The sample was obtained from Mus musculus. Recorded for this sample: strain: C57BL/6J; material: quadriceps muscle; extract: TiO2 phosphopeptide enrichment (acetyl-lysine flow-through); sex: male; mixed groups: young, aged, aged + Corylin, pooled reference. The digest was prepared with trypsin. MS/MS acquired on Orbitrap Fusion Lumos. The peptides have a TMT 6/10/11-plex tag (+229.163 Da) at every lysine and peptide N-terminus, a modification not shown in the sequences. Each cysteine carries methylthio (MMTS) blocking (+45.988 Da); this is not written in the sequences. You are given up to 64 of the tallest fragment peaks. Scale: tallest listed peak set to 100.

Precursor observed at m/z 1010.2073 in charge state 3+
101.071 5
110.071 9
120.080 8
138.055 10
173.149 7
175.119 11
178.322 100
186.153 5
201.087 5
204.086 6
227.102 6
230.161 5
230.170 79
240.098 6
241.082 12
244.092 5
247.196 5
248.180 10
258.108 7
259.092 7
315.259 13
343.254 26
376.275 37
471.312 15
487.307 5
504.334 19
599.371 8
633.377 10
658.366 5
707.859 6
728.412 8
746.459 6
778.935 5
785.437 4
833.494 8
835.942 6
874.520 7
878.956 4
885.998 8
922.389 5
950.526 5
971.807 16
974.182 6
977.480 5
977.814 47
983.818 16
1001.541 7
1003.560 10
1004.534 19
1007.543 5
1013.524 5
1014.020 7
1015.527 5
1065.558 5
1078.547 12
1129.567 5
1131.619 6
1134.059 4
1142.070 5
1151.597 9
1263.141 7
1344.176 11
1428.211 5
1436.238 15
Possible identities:
1) LQQEGTENERIEQLQEQLEQK (prob. 0.99)
Chemical formula: C122[13C]8H216N34[15N]2O46
Theoretical neutral mass: 3027.5879 Da
Error: +4.0 ppm
Intensity explained: 45%
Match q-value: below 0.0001
Order not shown by the fragments: T6-E7, I11-L14
Identified fragments:
376.28,y1+
504.33,y2+
633.38,y3+
746.46,y4+
874.52,y5+
1003.56,y6+
1131.62,y7+
886.00,y12++
950.53,y13++
1007.54,y14++
343.25,b1+
471.31,b2+
599.37,b3+
728.41,b4+
785.44,b5+
1015.53,b7+
1129.57,b8+
707.86,b10++
1013.52,b15++
1142.07,b17++
1263.14,b19++
487.31,y2-NH3+
315.26,a1+
1004.53,precursor-NH3+++
101.07,immonium Q
230.17,cleaved tag
1014.02,b15++ 13C